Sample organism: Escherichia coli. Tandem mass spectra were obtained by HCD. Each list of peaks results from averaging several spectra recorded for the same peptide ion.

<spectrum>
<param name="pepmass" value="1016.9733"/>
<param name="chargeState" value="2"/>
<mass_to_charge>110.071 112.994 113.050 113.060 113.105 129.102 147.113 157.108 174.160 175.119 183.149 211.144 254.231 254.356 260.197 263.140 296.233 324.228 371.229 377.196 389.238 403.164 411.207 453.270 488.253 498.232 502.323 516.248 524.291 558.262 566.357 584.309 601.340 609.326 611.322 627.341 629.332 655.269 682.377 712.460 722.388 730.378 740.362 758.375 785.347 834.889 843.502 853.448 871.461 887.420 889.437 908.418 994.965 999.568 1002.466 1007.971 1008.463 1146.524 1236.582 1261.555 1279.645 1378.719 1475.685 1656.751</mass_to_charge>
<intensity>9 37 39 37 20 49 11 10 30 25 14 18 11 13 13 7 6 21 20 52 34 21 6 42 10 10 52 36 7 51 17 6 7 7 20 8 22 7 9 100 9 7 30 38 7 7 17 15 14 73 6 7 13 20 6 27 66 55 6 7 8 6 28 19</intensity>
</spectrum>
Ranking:
#1 RQASDTIDYSVGFTDMAR (90%)
Modifications: none
Monoisotopic mass: 2031.9320 Da
Share of listed intensity explained: 30%
Protein match: Thymidine phosphorylase (deoA, P07650)
Protein's organism: Escherichia coli
Order taken from the database: R1-D5, T6-I7, Y9-V11, G12-D15, M16-A17
Peaks accounted for:
887.420 b8
1008.463 prec-NH3(2+)
1146.524 y10
377.196 y3
558.262 b5
1475.685 y13
1007.971 prec-H2O(2+)
175.119 y1
1656.751 b15
157.108 y1-H2O
1261.555 y11
1236.582 b11